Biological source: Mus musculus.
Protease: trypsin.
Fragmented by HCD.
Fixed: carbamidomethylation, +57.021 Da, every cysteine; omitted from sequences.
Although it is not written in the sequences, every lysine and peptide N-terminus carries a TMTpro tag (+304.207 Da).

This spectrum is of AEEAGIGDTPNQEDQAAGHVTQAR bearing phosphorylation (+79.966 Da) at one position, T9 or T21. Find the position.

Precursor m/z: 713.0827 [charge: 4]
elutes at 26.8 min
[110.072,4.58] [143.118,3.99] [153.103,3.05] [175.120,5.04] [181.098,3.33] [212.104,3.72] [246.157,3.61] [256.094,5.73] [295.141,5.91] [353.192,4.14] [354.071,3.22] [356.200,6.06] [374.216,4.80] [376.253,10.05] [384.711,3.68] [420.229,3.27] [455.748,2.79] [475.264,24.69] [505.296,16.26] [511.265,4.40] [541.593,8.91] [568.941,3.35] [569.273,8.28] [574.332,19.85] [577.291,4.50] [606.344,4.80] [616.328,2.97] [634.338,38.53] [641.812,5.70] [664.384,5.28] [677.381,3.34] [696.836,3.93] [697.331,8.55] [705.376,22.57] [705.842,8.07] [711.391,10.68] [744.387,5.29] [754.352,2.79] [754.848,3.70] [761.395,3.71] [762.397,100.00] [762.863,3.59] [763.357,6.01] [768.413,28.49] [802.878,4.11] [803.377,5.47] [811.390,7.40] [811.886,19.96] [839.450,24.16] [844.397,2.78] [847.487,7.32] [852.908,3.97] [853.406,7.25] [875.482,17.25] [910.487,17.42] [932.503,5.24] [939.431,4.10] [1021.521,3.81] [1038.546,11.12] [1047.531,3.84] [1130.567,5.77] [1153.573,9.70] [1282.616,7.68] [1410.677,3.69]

Localized to T9: AEEAGIGDT(+79.97)PNQEDQAAGHVTQAR. The observation of y(4) at 475.264, y(7) at 768.413 and y(8) at 839.450 is consistent with T9 and inconsistent with T21.

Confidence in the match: high
Explained peaks:
- y(1) +R, 175.120
- y(2) +A, 246.157
- y(3) +Q, 374.216
- y(4) +T, 475.264
- y(5) +V, 574.332
- y(6) +H, 711.391
- y(6)²⁺, 356.200
- y(7) +G, 768.413
- y(7)²⁺, 384.711
- y(8) +A, 839.450
- y(8)²⁺, 420.229
- y(9) +A, 910.487
- y(9)²⁺, 455.748
- y(10) +Q, 1038.546
- y(11) +D, 1153.573
- y(11)²⁺, 577.291
- y(12) +E, 1282.616
- y(12)²⁺, 641.812
- y(13) +Q, 1410.677
- y(13)²⁺, 705.842
- y(14)²⁺ +N, 762.863
- y(15)²⁺ +P, 811.390
- b(1) +A, 376.253
- b(2) +E, 505.296
- b(3) +E, 634.338
- b(4) +A, 705.376
- b(5) +G, 762.397
- b(6) +I, 875.482
- b(7) +G, 932.503
- b(8) +D, 1047.531
- y(10)-NH3, 1021.521
- y(10)-NH3²⁺, 511.265
- y(13)-H2O²⁺, 696.836
- y(13)-NH3²⁺, 697.331
- y(14)-NH3²⁺, 754.352
- y(15)-NH3²⁺, 802.878
- y(16)-H3PO4²⁺, 852.908
- b(3)-H2O, 616.328
- b(5)-H2O, 744.387
- b(9)-H3PO4, 1130.567
- a(3), 606.344
- a(4), 677.381
- a(6), 847.487
- internal PN, 212.104
- internal GDT(+79.97), 354.071
- immonium H, 110.072
- y(14)-NH3²⁺+i, 754.848
- y(15)-NH3²⁺+i, 803.377
- y(16)-H3PO4²⁺+i, 853.406